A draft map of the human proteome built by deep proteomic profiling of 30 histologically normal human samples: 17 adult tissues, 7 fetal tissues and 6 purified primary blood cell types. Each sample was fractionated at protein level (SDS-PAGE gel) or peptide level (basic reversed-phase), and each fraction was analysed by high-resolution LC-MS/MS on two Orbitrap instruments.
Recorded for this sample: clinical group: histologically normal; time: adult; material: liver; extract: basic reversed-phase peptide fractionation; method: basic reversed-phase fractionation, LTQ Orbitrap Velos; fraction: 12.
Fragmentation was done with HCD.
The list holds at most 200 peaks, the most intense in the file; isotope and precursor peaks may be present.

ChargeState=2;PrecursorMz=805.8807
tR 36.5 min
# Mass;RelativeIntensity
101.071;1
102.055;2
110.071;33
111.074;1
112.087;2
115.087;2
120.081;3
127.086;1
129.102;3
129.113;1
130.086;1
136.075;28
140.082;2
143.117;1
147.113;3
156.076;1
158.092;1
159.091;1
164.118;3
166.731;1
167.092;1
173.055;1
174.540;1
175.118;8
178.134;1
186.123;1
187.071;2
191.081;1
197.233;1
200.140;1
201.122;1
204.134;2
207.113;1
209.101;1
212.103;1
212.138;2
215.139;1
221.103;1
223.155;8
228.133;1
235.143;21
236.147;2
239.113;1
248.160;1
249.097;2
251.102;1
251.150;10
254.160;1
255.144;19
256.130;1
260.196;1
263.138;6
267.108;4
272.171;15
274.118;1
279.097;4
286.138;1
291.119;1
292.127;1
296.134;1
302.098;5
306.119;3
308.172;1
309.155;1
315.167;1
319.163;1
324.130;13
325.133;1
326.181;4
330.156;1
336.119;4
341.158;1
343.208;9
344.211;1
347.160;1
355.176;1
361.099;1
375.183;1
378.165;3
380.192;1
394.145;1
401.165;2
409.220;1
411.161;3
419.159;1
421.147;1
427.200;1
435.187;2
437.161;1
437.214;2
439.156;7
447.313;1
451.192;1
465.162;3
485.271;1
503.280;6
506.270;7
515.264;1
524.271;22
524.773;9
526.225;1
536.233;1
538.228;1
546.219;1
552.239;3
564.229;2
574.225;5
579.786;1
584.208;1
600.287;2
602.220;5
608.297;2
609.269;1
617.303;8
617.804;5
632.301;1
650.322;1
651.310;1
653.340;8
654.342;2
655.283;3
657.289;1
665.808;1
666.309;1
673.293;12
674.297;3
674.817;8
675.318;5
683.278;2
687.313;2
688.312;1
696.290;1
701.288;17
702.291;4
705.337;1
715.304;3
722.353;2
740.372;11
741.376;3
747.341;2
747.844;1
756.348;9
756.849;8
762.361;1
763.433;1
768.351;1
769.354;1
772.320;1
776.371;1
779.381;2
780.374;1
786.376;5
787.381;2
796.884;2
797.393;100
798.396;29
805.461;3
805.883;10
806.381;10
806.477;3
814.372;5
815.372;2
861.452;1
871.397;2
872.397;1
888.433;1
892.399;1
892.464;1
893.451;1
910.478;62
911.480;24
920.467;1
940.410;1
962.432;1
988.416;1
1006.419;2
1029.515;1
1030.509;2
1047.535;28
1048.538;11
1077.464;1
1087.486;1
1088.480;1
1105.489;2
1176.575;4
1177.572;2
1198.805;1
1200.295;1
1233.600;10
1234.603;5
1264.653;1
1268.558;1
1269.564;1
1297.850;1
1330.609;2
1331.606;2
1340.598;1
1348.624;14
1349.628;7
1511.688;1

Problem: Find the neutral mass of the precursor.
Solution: 1609.747 Da. Working: subtract the proton mass 1.00728 from the m/z, then multiply by 2.

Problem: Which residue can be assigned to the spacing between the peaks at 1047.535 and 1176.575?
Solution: A residue mass of 129.043, that of glutamate (E), matches the observed gap of 129.040.

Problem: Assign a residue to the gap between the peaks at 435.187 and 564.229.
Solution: Gap: 129.042 | Match: glutamate (E) | Residue mass: 129.043

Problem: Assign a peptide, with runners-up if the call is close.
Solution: VYDGEHLGSFYAPR [confident]

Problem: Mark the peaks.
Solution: imm E at 102.055, imm H at 110.071, imm H M+1 at 111.074, imm R-NH3 at 112.087, imm F at 120.081, imm R at 129.113, imm Y at 136.075, y1-NH3 at 158.092, DG internal at 173.055, y1 at 175.118, GE internal at 187.071, HL-CO internal at 223.155, a2 at 235.143, a2 M+1 at 236.147, EH-CO internal at 239.113, EH-H2O internal at 249.097, YD-CO internal at 251.102, HL internal at 251.150, y2-H2O at 254.160, y2-NH3 at 255.144, b2 at 263.138, EH internal at 267.108, y2 at 272.171, GSF-H2O internal at 274.118, YD internal at 279.097, GSF internal at 292.127, DGE internal at 302.098, GEH-H2O internal at 306.119, HLG internal at 308.172, GEH internal at 324.130, GEH internal M+1 at 325.133, y3-NH3 at 326.181, YDG internal at 336.119, y3 at 343.208, y3 M+1 at 344.211, b3 at 378.165, EHL internal at 380.192, b4 at 435.187, GEHL internal at 437.214, DGEH internal at 439.156, YDGE internal at 465.162, y4 at 506.270, y9-H2O(2+) at 515.264, y9(2+) at 524.271, y9(2+) M+1 at 524.773, a5 at 536.233, b5-H2O at 546.219, b5 at 564.229, y10-H2O(2+) at 579.786, y11-H2O(2+) at 608.297, y11(2+) at 617.303, y11(2+) M+1 at 617.804, y5 at 653.340, y5 M+1 at 654.342, y12-H2O(2+) at 665.808, y12-NH3(2+) at 666.309, a6 at 673.293, a6 M+1 at 674.297, y12(2+) at 674.817, y12(2+) M+1 at 675.318, b6-H2O at 683.278, b6 at 701.288, b6 M+1 at 702.291, y6 at 740.372, y6 M+1 at 741.376, y13-H2O(2+) at 747.341, y13-H2O(2+) M+1 at 747.844, y13(2+) at 756.348, y13(2+) M+1 at 756.849, y7-H2O at 779.381, a7 at 786.376, a7 M+1 at 787.381, precursor-H2O(2+) at 796.884, y7 at 797.393, y7 M+1 at 798.396, precursor(2+) at 805.883, precursor(2+) M+1 at 806.381, b7 at 814.372, b7 M+1 at 815.372, b8 at 871.397, b8 M+1 at 872.397, y8-H2O at 892.464, y8-NH3 at 893.451, y8 at 910.478, y8 M+1 at 911.480, b9-H2O at 940.410, y9-NH3 at 1030.509, y9 at 1047.535, y9 M+1 at 1048.538, b10-H2O at 1087.486, b10-H2O M+1 at 1088.480, b10 at 1105.489, y10 at 1176.575, y10 M+1 at 1177.572, y11 at 1233.600, y11 M+1 at 1234.603, b11 at 1268.558, b11 M+1 at 1269.564, y12-H2O at 1330.609, y12-NH3 at 1331.606, y12 at 1348.624, y12 M+1 at 1349.628, y13 at 1511.688

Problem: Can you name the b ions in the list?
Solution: b2, b3, b4, b5, b6, b7, b8, b10 and b11.

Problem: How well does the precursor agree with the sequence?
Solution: Calculated m/z 805.8835 implies an error of -3.5 ppm.

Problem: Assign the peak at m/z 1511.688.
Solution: mz=1511.688; ion=y13; description=the last 13 residues (YDGEHLGSFYAPR), charge 1+

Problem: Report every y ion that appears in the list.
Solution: y1, y2, y3, y4, y5, y6, y7, y8, y9, y10, y11, y12 and y13.